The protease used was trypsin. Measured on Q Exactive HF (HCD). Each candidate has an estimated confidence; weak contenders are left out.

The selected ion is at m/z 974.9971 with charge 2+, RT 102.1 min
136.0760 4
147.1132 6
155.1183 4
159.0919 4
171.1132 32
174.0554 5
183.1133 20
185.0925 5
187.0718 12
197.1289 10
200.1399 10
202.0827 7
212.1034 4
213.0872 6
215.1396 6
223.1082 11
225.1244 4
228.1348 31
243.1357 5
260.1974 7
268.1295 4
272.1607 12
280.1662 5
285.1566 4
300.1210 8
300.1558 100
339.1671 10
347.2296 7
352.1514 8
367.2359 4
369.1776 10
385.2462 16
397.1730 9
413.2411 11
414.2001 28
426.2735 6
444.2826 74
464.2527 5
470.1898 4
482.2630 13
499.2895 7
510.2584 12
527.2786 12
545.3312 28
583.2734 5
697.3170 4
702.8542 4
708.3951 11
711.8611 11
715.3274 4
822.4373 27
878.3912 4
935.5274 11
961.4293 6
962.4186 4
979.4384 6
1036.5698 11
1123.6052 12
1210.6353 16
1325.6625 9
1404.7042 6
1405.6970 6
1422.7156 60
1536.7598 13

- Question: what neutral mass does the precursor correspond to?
  With 1.00728 as the proton mass, (m/z − 1.00728) × 2 = 1947.980 Da.

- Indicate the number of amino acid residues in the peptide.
  Its length is 18 residues.

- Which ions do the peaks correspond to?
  {"b3": 300.16, "y4": 444.28, "y13": 1422.72, "b2": 171.11, "int IN": 228.13, "int GEIN": 414.20, "y5": 545.33, "y7": 822.44, "a4": 385.25, "y11": 1210.64, "y14": 1536.76, "y10": 1123.61, "a3": 272.16, "b5-NH3": 510.26, "int GE": 187.07, "b5": 527.28, "y9": 1036.57, "y8": 935.53, "y6": 708.40, "b4": 413.24, "y13 2+": 711.86, "int IN-CO": 200.14, "int TI-H2O": 197.13, "y12": 1325.66, "int PDS": 300.12, "y3": 347.23, "a5": 499.29, "y2": 260.20, "int TI": 215.14, "y4-H2O": 426.27, "y1": 147.11, "y13-NH3": 1405.70, "y13-H2O": 1404.70, "int PD": 213.09, "int EI": 243.14, "int PS": 185.09, "int EI-H2O": 225.12, "y13-H2O 2+": 702.85, "int NP": 212.10, "Imm-Y": 136.08}

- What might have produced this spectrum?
    IGEINPDSSTINYTPSLK - high

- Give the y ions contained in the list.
  y1, y2, y3, y4, y5, y6, y7, y8, y9, y10, y11, y12, y13 and y14.

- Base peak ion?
  The peak at m/z 300.1558 is assigned to b3, which represents the first 3 residues (IGE), charge 1+.